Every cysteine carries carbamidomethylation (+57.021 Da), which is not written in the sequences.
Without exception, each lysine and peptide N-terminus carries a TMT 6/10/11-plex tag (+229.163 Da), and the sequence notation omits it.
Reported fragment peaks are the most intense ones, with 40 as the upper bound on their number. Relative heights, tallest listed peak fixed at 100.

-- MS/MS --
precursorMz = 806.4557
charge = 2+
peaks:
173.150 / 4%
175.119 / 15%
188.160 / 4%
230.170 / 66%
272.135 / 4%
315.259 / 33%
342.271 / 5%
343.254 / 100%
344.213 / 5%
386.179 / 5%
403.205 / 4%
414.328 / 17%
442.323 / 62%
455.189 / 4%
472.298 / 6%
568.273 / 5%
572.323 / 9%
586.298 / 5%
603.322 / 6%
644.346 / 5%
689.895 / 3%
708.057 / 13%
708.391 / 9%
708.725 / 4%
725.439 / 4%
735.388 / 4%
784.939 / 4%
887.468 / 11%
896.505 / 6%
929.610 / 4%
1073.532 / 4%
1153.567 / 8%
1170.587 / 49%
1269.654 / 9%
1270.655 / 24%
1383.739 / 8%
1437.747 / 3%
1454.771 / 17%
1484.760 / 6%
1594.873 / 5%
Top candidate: LVPGEGNITVNNR
Probability: 99%
Modified residues: only the fixed ones
Calculated monoisotopic mass: 1610.8943 Da
Mass error: +1.6 ppm
Matched intensity: 75%
Bonds covered: 8 of 12
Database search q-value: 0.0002
Species: Staphylococcus aureus
Identified fragments: [(175.119, "y1"), (403.205, "y3"), (603.322, "y5"), (887.468, "y8"), (1073.532, "y10"), (1170.587, "y11"), (1269.654, "y12"), (343.254, "b1"), (442.323, "b2"), (725.439, "b5"), (896.505, "b7"), (272.135, "y2-NH3"), (386.179, "y3-NH3"), (586.298, "y5-NH3"), (1153.567, "y11-NH3"), (315.259, "a1"), (414.328, "a2"), (455.189, "int. PGEGN"), (568.273, "int. PGEGNI"), (230.170, "tag ion")]

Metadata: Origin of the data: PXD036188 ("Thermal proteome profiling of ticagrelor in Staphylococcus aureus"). The sample was obtained from Staphylococcus aureus. Sample conditions: tmt mix: ticagrelor doses and temperatures (2D thermal proteome profiling). Proteins were proteolysed with trypsin. The measurements were made on Q Exactive.